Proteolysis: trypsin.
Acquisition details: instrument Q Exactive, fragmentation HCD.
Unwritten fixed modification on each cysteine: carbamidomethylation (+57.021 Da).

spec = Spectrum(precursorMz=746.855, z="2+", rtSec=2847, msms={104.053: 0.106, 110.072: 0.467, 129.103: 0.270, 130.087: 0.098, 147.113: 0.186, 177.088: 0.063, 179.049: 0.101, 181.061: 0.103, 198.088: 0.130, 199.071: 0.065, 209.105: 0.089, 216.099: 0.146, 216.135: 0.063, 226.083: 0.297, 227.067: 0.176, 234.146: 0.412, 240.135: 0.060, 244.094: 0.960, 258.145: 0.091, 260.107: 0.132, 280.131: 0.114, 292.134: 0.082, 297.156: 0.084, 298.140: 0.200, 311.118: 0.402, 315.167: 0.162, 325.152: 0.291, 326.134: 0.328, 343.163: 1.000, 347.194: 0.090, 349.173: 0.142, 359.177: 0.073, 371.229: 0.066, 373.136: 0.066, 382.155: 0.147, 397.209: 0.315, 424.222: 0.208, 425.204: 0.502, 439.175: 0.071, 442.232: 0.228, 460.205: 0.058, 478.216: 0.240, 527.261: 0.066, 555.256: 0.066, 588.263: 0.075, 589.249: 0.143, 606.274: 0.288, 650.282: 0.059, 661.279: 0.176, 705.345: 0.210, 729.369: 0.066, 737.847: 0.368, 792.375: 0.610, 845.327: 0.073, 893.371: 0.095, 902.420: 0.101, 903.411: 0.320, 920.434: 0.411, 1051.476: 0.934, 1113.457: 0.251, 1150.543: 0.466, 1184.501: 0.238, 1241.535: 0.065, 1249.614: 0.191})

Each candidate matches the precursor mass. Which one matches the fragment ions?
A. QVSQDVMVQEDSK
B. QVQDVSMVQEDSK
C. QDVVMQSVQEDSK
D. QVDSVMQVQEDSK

Answer: C
Matching the b and y ions to the spectrum gives 7 for A, 6 for B, 14 for C and 8 for D.

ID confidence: 0.99
Fragment ions: 104.05 (imm M) | 129.10 (y1-H2O+) | 130.09 (y1-NH3+) | 147.11 (y1+) | 216.10 (a2+) | 216.14 (y2-H2O+) | 226.08 (b2-H2O+) | 227.07 (b2-NH3+) | 234.15 (y2+) | 244.09 (b2+) | 260.11 (internal MQ) | 315.17 (a3+) | 325.15 (b3-H2O+) | 326.13 (b3-NH3+) | 343.16 (b3+) | 349.17 (y3+) | 359.18 (internal VMQ) | 373.14 (internal QED) | 424.22 (b4-H2O+) | 425.20 (b4-NH3+) | 442.23 (b4+) | 460.21 (y4-H2O+) | 478.22 (y4+) | 555.26 (b5-H2O+) | 588.26 (y5-H2O+) | 589.25 (y5-NH3+) | 606.27 (y5+) | 705.35 (y6+) | 737.85 (prec-H2O++) | 792.38 (y7+) | 902.42 (y8-H2O+) | 903.41 (y8-NH3+) | 920.43 (y8+) | 1051.48 (y9+) | 1150.54 (y10+) | 1249.61 (y11+)